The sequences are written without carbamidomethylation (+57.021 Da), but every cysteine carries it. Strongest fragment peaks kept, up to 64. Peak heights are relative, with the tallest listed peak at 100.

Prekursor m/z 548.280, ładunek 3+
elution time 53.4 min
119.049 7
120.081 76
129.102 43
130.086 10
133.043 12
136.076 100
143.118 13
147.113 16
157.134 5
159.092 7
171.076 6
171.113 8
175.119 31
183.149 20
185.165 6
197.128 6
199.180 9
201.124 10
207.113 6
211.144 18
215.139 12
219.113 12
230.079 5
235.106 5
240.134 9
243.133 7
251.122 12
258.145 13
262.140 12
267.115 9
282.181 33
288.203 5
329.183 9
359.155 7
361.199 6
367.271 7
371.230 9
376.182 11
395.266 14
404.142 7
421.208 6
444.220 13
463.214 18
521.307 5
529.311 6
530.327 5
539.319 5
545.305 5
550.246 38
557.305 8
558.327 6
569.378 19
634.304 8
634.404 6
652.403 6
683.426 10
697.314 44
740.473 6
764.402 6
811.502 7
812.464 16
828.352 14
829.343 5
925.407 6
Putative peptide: EKPLALYMFSSNDK
Confidence: strong
Mods: none; Intensity explained: 62%; Bonds covered: 10 of 13; From protein: Aldehyde dehydrogenase, dimeric NADP-preferring (ALDH3A1, P30838); Species: Homo sapiens; Stretches of unproven order: E1-K2, P3-A5
Peaks accounted for:
119.049 7 <?>
120.081 76 <Imm-F>
129.102 43 <y1-H2O>
130.086 10 <y1-NH3>
133.043 12 <?>
136.076 100 <Imm-Y>
143.118 13 <?>
147.113 16 <y1>
157.134 5 <?>
159.092 7 <?>
171.076 6 <?>
171.113 8 <?>
175.119 31 <?>
183.149 20 <int. PL-CO>
185.165 6 <?>
197.128 6 <?>
199.180 9 <?>
201.124 10 <?>
207.113 6 <int. FS-CO>
211.144 18 <int. PL>
215.139 12 <?>
219.113 12 <?>
230.079 5 <int. ND>
235.106 5 <int. FS>
240.134 9 <b2-H2O>
243.133 7 <?>
251.122 12 <?>
258.145 13 <b2>
262.140 12 <y2>
267.115 9 <y5-NH3^2>
282.181 33 <int. PLA>
288.203 5 <?>
329.183 9 <?>
359.155 7 <y3-NH3>
361.199 6 <?>
367.271 7 <?>
371.230 9 <?>
376.182 11 <y3>
395.266 14 <int. PLAL>
404.142 7 <int. SSND>
421.208 6 <?>
444.220 13 <?>
463.214 18 <y4>
521.307 5 <b5-H2O>
529.311 6 <?>
530.327 5 <?>
539.319 5 <b5>
545.305 5 <?>
550.246 38 <y5>
557.305 8 <?>
558.327 6 <int. PLALY>
569.378 19 <?>
634.304 8 <?>
634.404 6 <?>
652.403 6 <b6>
683.426 10 <?>
697.314 44 <y6>
740.473 6 <?>
764.402 6 <?>
811.502 7 <?>
812.464 16 <?>
828.352 14 <y7>
829.343 5 <?>
925.407 6 <?>

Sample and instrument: Taxonomy: Homo sapiens. The sample: strain: RT-112; material: cultured cells; genotype: empty vector control; health: urothelial carcinoma; medium: DMEM GlutaMAX with 10% fetal calf serum. The digesting enzyme was trypsin. Spectra from Q Exactive, fragmentation method HCD.